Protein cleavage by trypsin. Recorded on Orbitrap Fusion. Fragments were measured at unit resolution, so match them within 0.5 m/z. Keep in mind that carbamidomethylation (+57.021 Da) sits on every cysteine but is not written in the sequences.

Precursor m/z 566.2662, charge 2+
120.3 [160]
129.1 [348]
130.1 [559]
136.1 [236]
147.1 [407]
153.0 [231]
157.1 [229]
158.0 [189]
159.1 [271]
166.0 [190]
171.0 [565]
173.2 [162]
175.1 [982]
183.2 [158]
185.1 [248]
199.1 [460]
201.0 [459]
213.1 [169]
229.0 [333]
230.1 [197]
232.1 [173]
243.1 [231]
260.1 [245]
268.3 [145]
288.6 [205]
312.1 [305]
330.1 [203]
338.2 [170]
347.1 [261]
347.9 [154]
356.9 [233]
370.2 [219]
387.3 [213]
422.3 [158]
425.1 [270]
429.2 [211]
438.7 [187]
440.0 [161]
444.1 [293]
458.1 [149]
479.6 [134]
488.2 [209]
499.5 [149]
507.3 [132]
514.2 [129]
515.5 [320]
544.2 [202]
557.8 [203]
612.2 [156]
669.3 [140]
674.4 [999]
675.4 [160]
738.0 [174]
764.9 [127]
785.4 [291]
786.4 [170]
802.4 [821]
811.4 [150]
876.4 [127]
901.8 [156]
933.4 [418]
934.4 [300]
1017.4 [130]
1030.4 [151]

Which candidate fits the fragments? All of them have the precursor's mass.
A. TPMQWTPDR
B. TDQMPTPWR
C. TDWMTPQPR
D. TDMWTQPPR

Answer: A (TPMQWTPDR).

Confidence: 0.99
Explained peaks: 175.1: y1, 387.3: y3, 488.2: y4, 674.4: y5, 802.4: y6, 933.4: y7, 1030.4: y8, 199.1: b2, 330.1: b3, 157.1: y1-H2O, 370.2: y3-NH3, 785.4: y6-NH3, 312.1: b3-H2O, 171.0: a2, 159.1: imm. W, 675.4: y5 13C, 786.4: y6-NH3 13C, 934.4: y7 13C